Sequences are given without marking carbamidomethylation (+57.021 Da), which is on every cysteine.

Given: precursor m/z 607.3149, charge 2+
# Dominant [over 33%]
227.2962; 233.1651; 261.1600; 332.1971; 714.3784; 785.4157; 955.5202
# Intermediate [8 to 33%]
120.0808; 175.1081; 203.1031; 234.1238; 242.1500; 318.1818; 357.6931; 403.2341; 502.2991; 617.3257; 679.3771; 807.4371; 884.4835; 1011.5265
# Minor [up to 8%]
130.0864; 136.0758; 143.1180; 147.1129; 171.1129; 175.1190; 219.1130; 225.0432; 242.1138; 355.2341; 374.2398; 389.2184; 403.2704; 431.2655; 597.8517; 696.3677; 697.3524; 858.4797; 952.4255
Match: TTGFQYELVR
Assignment confidence: 90%
Not ruled out: none close
Chemical formula: C55H84N14O17; Calculated monoisotopic mass: 1212.6139 Da; Precursor error: +1.1 ppm; Matched intensity: 17%; Species: Homo sapiens; Measured neutral mass: 1212.615 Da; Residues the ladder does not order: G3-F4, Y6-V9
Matched peaks: 120.0808: Imm-F; 136.0758: Imm-Y; 175.1081: a2; 175.1190: y1; 203.1031: b2; 242.1138: b3-H2O; 679.3771: y5; 807.4371: y6; 1011.5265: y8

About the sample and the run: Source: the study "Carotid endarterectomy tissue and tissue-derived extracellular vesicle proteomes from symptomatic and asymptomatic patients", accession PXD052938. The sample comes from Homo sapiens. Proteolysis was carried out with trypsin. MS instrument: Orbitrap Exploris 480 | fragmentation: HCD.